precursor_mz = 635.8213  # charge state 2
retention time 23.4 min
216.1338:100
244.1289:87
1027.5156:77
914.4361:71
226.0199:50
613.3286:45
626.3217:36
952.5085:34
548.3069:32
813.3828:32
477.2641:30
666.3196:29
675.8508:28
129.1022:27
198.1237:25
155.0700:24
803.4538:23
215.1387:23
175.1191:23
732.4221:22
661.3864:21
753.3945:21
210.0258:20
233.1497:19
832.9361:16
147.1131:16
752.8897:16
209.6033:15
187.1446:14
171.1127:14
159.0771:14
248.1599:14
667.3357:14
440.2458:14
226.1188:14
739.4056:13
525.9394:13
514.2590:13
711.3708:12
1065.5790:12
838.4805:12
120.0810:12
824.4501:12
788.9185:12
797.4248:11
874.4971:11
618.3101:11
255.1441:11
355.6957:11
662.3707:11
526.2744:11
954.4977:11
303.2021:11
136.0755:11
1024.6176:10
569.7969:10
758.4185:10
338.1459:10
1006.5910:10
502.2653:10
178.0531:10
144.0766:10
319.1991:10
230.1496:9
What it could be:
#1 (cam)-SVITFGSYSPR, probability 35%
Precursor neutral mass: 1269.628 Da
Fragment matches:
216.1338:100 (a2)
244.1289:87 (b2)
1027.5156:77 (y9)
914.4361:71 (y8)
226.0199:50 (unknown)
613.3286:45 (unknown)
626.3217:36 (unknown)
952.5085:34 (unknown)
548.3069:32 (unknown)
813.3828:32 (y7)
477.2641:30 (unknown)
666.3196:29 (y6)
675.8508:28 (unknown)
129.1022:27 (unknown)
198.1237:25 (unknown)
155.0700:24 (unknown)
803.4538:23 (unknown)
215.1387:23 (unknown)
175.1191:23 (y1)
732.4221:22 (unknown)
661.3864:21 (unknown)
753.3945:21 (unknown)
210.0258:20 (unknown)
233.1497:19 (unknown)
832.9361:16 (unknown)
147.1131:16 (unknown)
752.8897:16 (unknown)
209.6033:15 (unknown)
187.1446:14 (unknown)
171.1127:14 (unknown)
159.0771:14 (unknown)
248.1599:14 (unknown)
667.3357:14 (unknown)
440.2458:14 (b4-H2O)
226.1188:14 (b2-H2O)
739.4056:13 (unknown)
525.9394:13 (unknown)
514.2590:13 (y9^2+)
711.3708:12 (unknown)
1065.5790:12 (unknown)
838.4805:12 (unknown)
120.0810:12 (F immonium)
824.4501:12 (unknown)
788.9185:12 (unknown)
797.4248:11 (unknown)
874.4971:11 (unknown)
618.3101:11 (unknown)
255.1441:11 (y2-NH3)
355.6957:11 (unknown)
662.3707:11 (unknown)
526.2744:11 (unknown)
954.4977:11 (unknown)
303.2021:11 (unknown)
136.0755:11 (Y immonium)
1024.6176:10 (unknown)
569.7969:10 (unknown)
758.4185:10 (unknown)
338.1459:10 (unknown)
1006.5910:10 (unknown)
502.2653:10 (unknown)
178.0531:10 (unknown)
144.0766:10 (unknown)
319.1991:10 (unknown)
230.1496:9 (unknown)

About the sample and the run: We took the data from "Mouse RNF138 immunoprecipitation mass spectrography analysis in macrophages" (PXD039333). Experimental condition: organism: Mus musculus; strain: RAW264.7; material: macrophage cells; extract: co-immunoprecipitate, in-gel tryptic digest. The sample was digested using trypsin. Instrument: Q Exactive HF; fragmentation: HCD.